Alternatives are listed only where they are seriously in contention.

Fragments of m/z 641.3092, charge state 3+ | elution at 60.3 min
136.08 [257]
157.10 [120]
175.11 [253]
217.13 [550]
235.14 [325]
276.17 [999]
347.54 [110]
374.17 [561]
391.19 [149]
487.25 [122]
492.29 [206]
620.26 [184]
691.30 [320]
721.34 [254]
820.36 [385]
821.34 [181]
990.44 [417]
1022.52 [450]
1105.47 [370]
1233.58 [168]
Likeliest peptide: TTPFEIKDGIEANDDTR (0.90)
Theoretical neutral mass: 1920.9065 Da; Share of listed intensity explained: 52%; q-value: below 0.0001; Protein match: Aspartate--tRNA ligase (aspS, Q04I59); Residues: 108-124; Species: Streptococcus pneumoniae; Precursor neutral mass: 1920.906 Da
Annotation:
ion	m/z
y(2)+	276.17
y(3)+	391.19
y(5)+	620.26
y(6)+	691.30
y(9)+	990.44
y(10)+	1105.47
y(11)+	1233.58
y(3)-NH3+	374.17
internal PFEI	487.25

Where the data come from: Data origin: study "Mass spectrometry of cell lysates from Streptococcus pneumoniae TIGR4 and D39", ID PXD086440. Organisms in this study: Streptococcus pneumoniae TIGR4 and Streptococcus pneumoniae D39. Sample details: strain: TIGR4; genotype: wild type; material: cell lysate; extract: size-exclusion fractions 4-5, >10 kDa, SDS-PAGE band. The proteins had been digested by trypsin. The instrument in this experiment was Q Exactive HF.